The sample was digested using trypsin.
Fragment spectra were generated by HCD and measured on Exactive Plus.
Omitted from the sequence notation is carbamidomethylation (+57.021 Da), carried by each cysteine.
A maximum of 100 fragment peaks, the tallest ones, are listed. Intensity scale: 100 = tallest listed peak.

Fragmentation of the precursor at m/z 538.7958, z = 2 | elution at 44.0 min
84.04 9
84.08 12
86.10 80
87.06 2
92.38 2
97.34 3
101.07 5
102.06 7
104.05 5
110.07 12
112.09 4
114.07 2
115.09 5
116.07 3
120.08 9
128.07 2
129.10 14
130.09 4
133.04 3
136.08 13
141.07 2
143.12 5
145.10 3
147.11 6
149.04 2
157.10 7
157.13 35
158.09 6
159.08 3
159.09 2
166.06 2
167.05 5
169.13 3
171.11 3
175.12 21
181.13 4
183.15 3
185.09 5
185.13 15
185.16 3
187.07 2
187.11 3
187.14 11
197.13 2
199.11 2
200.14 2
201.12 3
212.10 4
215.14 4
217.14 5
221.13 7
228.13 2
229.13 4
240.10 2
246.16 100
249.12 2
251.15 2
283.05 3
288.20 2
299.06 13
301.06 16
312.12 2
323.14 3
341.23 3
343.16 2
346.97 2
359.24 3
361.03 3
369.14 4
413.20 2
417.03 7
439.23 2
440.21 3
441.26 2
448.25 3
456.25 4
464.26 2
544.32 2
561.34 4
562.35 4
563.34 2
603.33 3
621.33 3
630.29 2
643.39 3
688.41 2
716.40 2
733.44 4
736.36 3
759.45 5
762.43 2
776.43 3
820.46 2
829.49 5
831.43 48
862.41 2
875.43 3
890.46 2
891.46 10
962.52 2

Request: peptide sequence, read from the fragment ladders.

For the precursor at m/z 538.7958 in charge state 2+, the neutral mass is 1075.577 Da.

We read the y series from the C-terminus, starting from water plus a proton (19.018):
y1 175.12: +156.10 = R
y2 246.16: +71.04 = A
y? 621.33: +375.17 = an unassigned stretch
y? 736.36: +115.03 = D
MH+ - last y ion: 340.22 = an unassigned stretch

b series (read from the N-terminus; start 1.007, a proton):
b2 185.13: +184.12 = a mass that would fit A + L/I
b3 341.23: +156.10 = R
b4 456.25: +115.02 = D
b5 603.33: +147.08 = F
b6 716.40: +113.07 = L/I
b7 831.43: +115.03 = D
MH+ minus water minus the last b ion: 227.14 = a mass that would fit A + R, or K + V, or L/I + N, or Q + V

That gives {184.12}RDFLDAR; these steps do not settle the rest. Each L may be isoleucine.

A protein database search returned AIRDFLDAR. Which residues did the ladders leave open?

- AI: calculated 184.121, observed 184.12
Its calculated mass is 1075.577 Da, and the precursor gives 1075.577.

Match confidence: 99%
Fragment matches: 175.12: y1 +R, 246.16: y2 +A, 621.33: y5 +FLD, 736.36: y6 +D, 185.13: b2 +AI, 341.23: b3 +R, 456.25: b4 +D, 603.33: b5 +F, 716.40: b6 +L, 831.43: b7 +D, 158.09: y1-NH3, 229.13: y2-NH3, 439.23: b4-NH3, 157.13: a2, 688.41: a6, 159.08: int(DA-CO), 187.07: int(DA), 86.10: L/I immonium, 112.09: R-NH3 immonium, 120.08: F immonium